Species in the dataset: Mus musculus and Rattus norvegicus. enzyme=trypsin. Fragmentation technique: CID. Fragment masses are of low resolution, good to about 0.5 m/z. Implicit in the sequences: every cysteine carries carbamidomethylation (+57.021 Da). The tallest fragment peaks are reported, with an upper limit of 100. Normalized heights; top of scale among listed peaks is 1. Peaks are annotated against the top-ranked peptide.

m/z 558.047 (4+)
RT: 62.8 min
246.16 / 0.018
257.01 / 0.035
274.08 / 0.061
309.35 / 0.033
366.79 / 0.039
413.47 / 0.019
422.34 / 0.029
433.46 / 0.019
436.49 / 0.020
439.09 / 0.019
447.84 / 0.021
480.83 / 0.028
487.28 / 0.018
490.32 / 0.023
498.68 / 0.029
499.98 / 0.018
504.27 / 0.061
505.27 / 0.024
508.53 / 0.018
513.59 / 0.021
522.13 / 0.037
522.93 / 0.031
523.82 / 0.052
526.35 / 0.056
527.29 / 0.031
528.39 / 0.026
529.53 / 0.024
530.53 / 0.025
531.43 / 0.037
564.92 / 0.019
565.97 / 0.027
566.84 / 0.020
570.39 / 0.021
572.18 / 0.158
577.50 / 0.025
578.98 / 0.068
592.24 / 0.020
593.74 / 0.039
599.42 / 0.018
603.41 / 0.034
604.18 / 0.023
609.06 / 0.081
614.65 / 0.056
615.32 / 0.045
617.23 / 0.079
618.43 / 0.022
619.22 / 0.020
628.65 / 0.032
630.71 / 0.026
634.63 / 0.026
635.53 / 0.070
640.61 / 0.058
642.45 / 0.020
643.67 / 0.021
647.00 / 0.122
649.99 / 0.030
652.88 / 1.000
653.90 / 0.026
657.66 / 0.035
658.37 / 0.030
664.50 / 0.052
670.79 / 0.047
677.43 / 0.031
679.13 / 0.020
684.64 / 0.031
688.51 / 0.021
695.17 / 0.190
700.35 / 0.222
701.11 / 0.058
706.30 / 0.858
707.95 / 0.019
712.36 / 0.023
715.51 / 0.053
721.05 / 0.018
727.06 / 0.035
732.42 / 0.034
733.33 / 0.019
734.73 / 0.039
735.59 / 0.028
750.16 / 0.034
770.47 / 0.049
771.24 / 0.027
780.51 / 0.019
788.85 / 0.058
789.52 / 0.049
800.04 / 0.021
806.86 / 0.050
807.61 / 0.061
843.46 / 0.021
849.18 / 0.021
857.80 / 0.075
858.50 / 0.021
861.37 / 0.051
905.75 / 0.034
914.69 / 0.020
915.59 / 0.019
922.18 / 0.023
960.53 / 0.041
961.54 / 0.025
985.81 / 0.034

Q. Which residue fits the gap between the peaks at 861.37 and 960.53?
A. The gap is 99.16, which matches valine (V), residue mass 99.07.

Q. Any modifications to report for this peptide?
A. No, there is none to report.

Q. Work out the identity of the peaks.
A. 504.27: y4+, 617.23: y5+ +L, 732.42: y6+ +D, 861.37: y7+ +E, 960.53: y8+ +V, 572.18: y14+++, 652.88: y16+++ +IE, 274.08: b2+ +LC, 695.17: b17+++, 609.06: y15-H2O+++, 647.00: y16-H2O+++ or y16-NH3+++, 700.35: y17-H2O+++ or y17-NH3+++, 706.30: y17+++ or y12-H2O++, 505.27: y4+ M+1, 733.33: y6+ M+1, 961.54: y8+ M+1

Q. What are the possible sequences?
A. LCIEHFDKLLVEDLNKDK (firm, 99%)

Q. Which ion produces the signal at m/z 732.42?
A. The ion observed at m/z 732.42 is y6+. It represents the last 6 residues (DLNKDK), charge 1+.

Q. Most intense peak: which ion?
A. The ion y16+++ accounts for m/z 652.88: the last 16 residues (IEHFDKLLVEDLNKDK), charge 3+.

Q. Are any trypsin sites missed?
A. Missed sites: 2, after K8 and K16.

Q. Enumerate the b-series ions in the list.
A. b2 and b17.